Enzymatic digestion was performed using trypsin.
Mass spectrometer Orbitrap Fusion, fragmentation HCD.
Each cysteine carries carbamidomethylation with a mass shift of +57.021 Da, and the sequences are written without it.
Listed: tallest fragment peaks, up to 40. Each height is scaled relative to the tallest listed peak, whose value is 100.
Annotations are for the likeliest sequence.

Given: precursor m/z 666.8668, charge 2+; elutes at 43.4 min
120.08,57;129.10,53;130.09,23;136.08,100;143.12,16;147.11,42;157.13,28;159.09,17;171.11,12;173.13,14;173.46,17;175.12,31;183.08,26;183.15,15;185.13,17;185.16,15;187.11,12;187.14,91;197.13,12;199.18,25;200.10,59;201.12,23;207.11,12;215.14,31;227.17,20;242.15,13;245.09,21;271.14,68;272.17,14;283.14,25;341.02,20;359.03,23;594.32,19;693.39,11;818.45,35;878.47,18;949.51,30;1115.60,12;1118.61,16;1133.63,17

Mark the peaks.
147.11 = y1 +K, 594.32 = y5, 693.39 = y6 +V, 878.47 = y8 +NA, 949.51 = y9 +A, 1133.63 = y11 +AI, 200.10 = b2 +AQ, 271.14 = b3 +A, 129.10 = y1-H2O, 130.09 = y1-NH3, 183.08 = b2-NH3, 242.15 = int AVA, 120.08 = immonium F

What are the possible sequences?
AQAIANAVAQTFK
Confidence in the match: 99%